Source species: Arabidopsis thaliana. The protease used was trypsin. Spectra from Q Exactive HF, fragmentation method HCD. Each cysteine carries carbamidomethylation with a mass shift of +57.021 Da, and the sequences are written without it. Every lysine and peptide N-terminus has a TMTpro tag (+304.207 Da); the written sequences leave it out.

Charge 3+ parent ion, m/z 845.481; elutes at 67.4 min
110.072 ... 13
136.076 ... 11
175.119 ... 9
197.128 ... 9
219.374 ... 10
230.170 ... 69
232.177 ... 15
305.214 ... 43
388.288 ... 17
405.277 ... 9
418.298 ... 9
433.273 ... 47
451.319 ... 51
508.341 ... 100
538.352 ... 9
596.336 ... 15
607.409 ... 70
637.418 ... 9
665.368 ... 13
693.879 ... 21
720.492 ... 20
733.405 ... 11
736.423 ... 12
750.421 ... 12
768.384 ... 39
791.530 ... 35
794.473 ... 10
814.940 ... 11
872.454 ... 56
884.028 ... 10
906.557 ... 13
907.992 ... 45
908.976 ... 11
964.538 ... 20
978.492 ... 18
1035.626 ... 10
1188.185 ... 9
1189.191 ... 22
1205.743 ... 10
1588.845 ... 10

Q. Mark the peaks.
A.
y(2) 508.34
y(3) 607.41
b(10)++ 872.45
y(1) 451.32
b(1) 433.27
tag ion 305.21
b(4) 768.38
y(5) 791.53
b(7)++ 693.88
y(4) 720.49
b(2) 596.34
b(6)++ 665.37
y(6) 906.56
b(8)++ 750.42
immonium Y 136.08
b(9)++ 814.94
y(11)++ 884.03
a(1) 405.28

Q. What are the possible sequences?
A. QYGDKEGIEDAIVGK - confident

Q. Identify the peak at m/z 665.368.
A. m/z 665.368 is identified as b(6)++, representing the first 6 residues (QYGDKE), charge 2+.

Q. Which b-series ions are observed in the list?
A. b1, b2, b4, b6, b7, b8, b9 and b10.

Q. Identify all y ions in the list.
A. y1, y2, y3, y4, y5, y6 and y11.

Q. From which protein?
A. Cell cycle control crn (Crooked neck) protein-like (Q8GTX9), residues 311 to 325 (other genes whose proteins hold it: 9).